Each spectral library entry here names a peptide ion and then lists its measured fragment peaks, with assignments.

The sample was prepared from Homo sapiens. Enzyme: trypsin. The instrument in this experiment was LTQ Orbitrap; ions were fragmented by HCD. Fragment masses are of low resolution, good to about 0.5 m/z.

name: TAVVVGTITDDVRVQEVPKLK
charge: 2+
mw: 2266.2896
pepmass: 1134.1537
peakList:
  226.10: 485
  227.15: 209
  260.17: 155  # y2
  270.20: 140
  272.12: 1000  # b3
  339.19: 262
  343.17: 226  # a4
  371.18: 447  # b4
  470.24: 148  # b5
  485.37: 606  # y4
  862.94: 161
  949.02: 227  # y17²⁺
  949.54: 133
  1084.57: 212
  1085.00: 217
  1085.54: 161
  1105.57: 124
  1116.54: 151
  1195.76: 419  # y10
  1196.82: 186  # y10 M+1
  1310.66: 174  # b13-NH3 or y11
  1313.70: 137
  1412.72: 158
  1511.82: 136
  1526.88: 253  # y13
  1527.87: 191  # y13 M+1
  1538.85: 141
  1639.92: 210  # y14
  1683.86: 304  # b16
  1684.86: 193  # b16 M+1
  1740.90: 157  # y15
  1754.98: 230  # a17
  1755.98: 145
  1780.05: 131  # y16-H2O
  1783.00: 259  # b17
  1783.94: 158  # b17 M+1
  1797.96: 456  # y16
  1799.01: 466  # y16 M+1
  1897.07: 288  # y17
  1898.05: 277  # y17 M+1
Assignment confidence: confident

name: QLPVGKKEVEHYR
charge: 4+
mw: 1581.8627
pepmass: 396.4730
peakList:
  214.09: 328  # a2
  224.08: 421
  226.16: 482
  238.13: 269  # y3²⁺
  240.11: 263
  243.15: 251
  244.14: 255
  257.08: 226
  264.20: 386
  267.14: 243
  268.11: 270
  269.12: 258
  282.16: 213
  283.13: 284
  300.20: 252
  321.14: 299
  338.13: 548  # y2
  339.13: 216
  341.11: 242
  354.17: 222
  357.15: 221
  369.16: 241
  378.15: 429
  379.20: 1000
  400.23: 968
  415.58: 269
  448.37: 234
  475.24: 549  # y3
  476.26: 318
  480.72: 286  # y7²⁺
  481.28: 227
  513.31: 242
  573.35: 322  # y9²⁺
  573.79: 272
  604.29: 552  # y4
  623.33: 253  # b6 or b11²⁺
  703.39: 585  # y5
  832.37: 898  # y6
  833.40: 389  # y6 M+1
  960.48: 402  # y7
Assignment confidence: confident

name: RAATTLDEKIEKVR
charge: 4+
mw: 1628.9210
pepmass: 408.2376
peakList:
  201.12: 150
  216.63: 325
  217.11: 202
  226.12: 306
  228.10: 278  # b2
  234.12: 191
  240.14: 392
  244.20: 214
  253.08: 209
  271.16: 334  # a3
  274.19: 207  # y2
  275.73: 174
  299.19: 359  # b3
  326.24: 179
  337.16: 191
  355.13: 192
  356.22: 223  # b7-H2O²⁺
  372.22: 286  # a4
  382.16: 511
  386.74: 168  # y6²⁺
  390.13: 206
  391.07: 169
  400.27: 360  # b4
  402.27: 336  # y3
  439.30: 161
  442.31: 242  # y7-H2O²⁺
  451.32: 279  # y7²⁺
  457.27: 189
  473.28: 284  # a5
  483.25: 315  # b5-H2O
  491.77: 157
  492.27: 219  # y13³⁺
  501.26: 429  # b5
  508.77: 362  # y8²⁺
  509.29: 172
  531.38: 838  # y4
  532.32: 248  # y4 M+1
  644.41: 1000  # y5
  645.40: 398  # y5 M+1
  772.50: 260  # y6
Assignment confidence: confident